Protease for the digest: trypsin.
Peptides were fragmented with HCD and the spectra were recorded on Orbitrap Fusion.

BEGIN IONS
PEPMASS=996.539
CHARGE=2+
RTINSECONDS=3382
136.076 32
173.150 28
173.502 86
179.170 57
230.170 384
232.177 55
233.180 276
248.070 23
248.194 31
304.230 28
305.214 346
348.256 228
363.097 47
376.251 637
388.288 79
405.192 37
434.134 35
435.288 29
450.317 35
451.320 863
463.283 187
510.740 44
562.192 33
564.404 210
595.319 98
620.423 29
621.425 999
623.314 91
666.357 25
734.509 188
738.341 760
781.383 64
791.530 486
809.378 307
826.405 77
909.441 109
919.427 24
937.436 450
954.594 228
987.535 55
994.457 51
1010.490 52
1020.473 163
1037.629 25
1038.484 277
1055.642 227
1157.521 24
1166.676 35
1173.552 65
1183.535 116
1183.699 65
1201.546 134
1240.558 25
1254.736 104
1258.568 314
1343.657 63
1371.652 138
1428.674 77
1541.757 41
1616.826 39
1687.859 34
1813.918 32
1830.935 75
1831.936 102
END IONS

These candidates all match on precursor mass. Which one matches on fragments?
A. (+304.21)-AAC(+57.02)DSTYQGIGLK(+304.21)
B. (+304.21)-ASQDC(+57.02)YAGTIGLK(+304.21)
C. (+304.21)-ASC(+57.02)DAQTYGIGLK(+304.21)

Candidate C. How many b and y ions does each candidate match? 14 for A, 12 for B and 22 for C.

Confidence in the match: 99%
Peak assignments: 451.32 y1, 564.40 y2, 621.43 y3, 734.51 y4, 791.53 y5, 954.59 y6, 1055.64 y7, 1183.70 y8, 1254.74 y9, 1616.83 y12, 376.25 b1, 463.28 b2, 623.31 b3, 738.34 b4, 809.38 b5, 937.44 b6, 1038.48 b7, 1201.55 b8, 1258.57 b9, 1371.65 b10, 1428.67 b11, 1541.76 b12, 1037.63 y7-H2O, 1166.68 y8-NH3, 919.43 b6-H2O, 1020.47 b7-H2O, 1183.54 b8-H2O, 1240.56 b9-H2O, 348.26 a1, 435.29 a2, 595.32 a3, 781.38 a5, 909.44 a6, 1010.49 a7, 1173.55 a8, 1343.66 a10, 987.54 p-H2O 2+, 248.07 int. SC(+57.02), 363.10 int. SC(+57.02)D, 434.13 int. SC(+57.02)DA, 136.08 imm Y, 305.21 cleaved tag